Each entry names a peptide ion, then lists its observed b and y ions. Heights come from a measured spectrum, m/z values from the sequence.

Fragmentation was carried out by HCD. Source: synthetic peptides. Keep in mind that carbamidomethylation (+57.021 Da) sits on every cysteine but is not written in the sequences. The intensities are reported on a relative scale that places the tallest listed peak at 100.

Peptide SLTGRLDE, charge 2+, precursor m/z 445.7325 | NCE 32
148.060/4% <y1>
201.123/12% <b2>
263.087/2% <y2>
532.273/2% <y4>
589.294/20% <y5>
690.342/100% <y6>
743.405/2% <b7>
803.426/2% <y7>

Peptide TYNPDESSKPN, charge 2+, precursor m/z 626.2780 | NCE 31
230.114/32% <y2>
265.118/59% <b2>
358.208/11% <y3>
379.161/14% <b3>
437.201/41% <y8^2>
445.241/11% <y4>
494.223/16% <y9^2>
532.273/16% <y5>
661.315/17% <y6>
776.342/14% <y7>
873.395/100% <y8>
987.438/32% <y9>

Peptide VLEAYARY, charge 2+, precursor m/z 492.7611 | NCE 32
182.081/29% <y1>
213.160/26% <b2>
338.182/4% <y2>
342.202/3% <b3>
409.219/12% <y3>
572.283/23% <y4>
643.320/44% <y5>
772.362/100% <y6>
803.441/2% <b7>
885.446/20% <y7>

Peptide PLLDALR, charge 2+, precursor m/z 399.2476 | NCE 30
175.119/15% <y1>
211.144/27% <b2>
288.203/3% <y2>
359.240/36% <y3>
474.267/28% <y4>
587.351/100% <y5>
700.435/65% <y6>

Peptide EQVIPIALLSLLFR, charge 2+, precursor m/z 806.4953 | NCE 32
175.119/3% <y1>
258.108/39% <b2>
322.187/2% <y2>
357.177/37% <b3>
435.271/2% <y3>
470.261/3% <b4>
548.355/1% <y4>
571.868/3% <y10^2>
635.388/4% <y5>
748.472/5% <y6>
861.556/5% <y7>
932.593/9% <y8>
1045.677/3% <y9>
1142.730/100% <y10>
1255.814/9% <y11>
1354.882/5% <y12>

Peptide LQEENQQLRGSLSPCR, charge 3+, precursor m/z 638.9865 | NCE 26
242.150/18% <b2>
371.193/3% <b3>
432.202/1% <y3>
466.740/4% <y8^2>
519.234/2% <y4>
523.282/4% <y9^2>
587.311/4% <y10^2>
651.341/4% <y11^2>
708.362/10% <y12^2>
772.884/18% <y13^2>
776.372/2% <y7>
837.405/100% <y14^2>
901.434/7% <y15^2>

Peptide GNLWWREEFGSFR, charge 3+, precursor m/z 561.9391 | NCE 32
172.072/25% <b2>
175.119/7% <y1>
285.156/8% <b3>
322.187/2% <y2>
409.219/2% <y3>
466.241/13% <y4>
471.235/2% <b4>
514.251/15% <y8^2>
607.291/100% <y9^2>
613.309/14% <y5>
700.331/95% <y10^2>
742.352/4% <y6>
756.873/29% <y11^2>
871.394/5% <y7>

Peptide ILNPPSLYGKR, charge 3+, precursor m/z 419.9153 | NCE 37
175.119/30% <y1>
227.175/15% <b2>
262.153/2% <y4^2>
303.214/2% <y2>
341.218/1% <b3>
360.235/13% <y3>
362.211/3% <y6^2>
410.737/39% <y7^2>
459.264/42% <y8^2>
523.299/25% <y4>
636.383/18% <y5>
723.415/45% <y6>
820.468/100% <y7>
917.520/14% <y8>

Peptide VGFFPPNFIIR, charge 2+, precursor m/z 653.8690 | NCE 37
157.097/5% <b2>
175.119/6% <y1>
288.203/2% <y2>
304.166/20% <b3>
380.229/14% <y6^2>
401.287/2% <y3>
428.756/41% <y7^2>
548.355/4% <y4>
662.398/6% <y5>
759.451/39% <y6>
856.504/100% <y7>
1003.572/14% <y8>
1150.641/1% <y9>
1207.662/5% <y10>

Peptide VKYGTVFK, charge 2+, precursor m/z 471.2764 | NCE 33
147.113/20% <y1>
228.171/11% <b2>
294.181/48% <y2>
391.234/6% <b3>
393.250/7% <y3>
421.742/27% <y7^2>
494.297/5% <y4>
549.303/5% <b5>
551.319/28% <y5>
648.372/4% <b6>
714.382/100% <y6>
842.477/15% <y7>

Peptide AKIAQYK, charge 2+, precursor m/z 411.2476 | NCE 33
147.113/24% <y1>
200.139/32% <b2>
310.176/64% <y2>
313.223/11% <b3>
375.729/16% <y6^2>
384.261/2% <b4>
438.235/12% <y3>
509.272/67% <y4>
512.319/2% <b5>
622.356/100% <y5>
750.451/5% <y6>

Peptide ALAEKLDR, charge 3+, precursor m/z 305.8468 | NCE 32
175.119/86% <y1>
185.128/15% <b2>
266.166/12% <y4^2>
290.146/35% <y2>
366.206/10% <y6^2>
403.230/100% <y3>
531.325/85% <y4>
660.367/31% <y5>
731.405/16% <y6>

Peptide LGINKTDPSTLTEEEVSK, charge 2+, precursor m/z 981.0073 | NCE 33
147.113/5% <y1>
171.113/5% <b2>
234.145/36% <y2>
284.197/5% <b3>
333.213/18% <y3>
398.240/16% <b4>
462.256/18% <y4>
526.335/18% <b5>
591.298/11% <y5>
627.382/21% <b6>
720.341/10% <y6>
742.409/61% <b7>
750.383/3% <b14^2>
782.391/5% <y14^2>
821.389/20% <y7>
839.413/11% <y15^2>
895.955/10% <y16^2>
924.465/8% <y17^2>
934.473/5% <y8>
1035.520/5% <y9>
1140.626/5% <b11>
1219.605/100% <y11>
1241.674/3% <b12>
1334.632/30% <y12>
1435.680/30% <y13>
1563.775/3% <y14>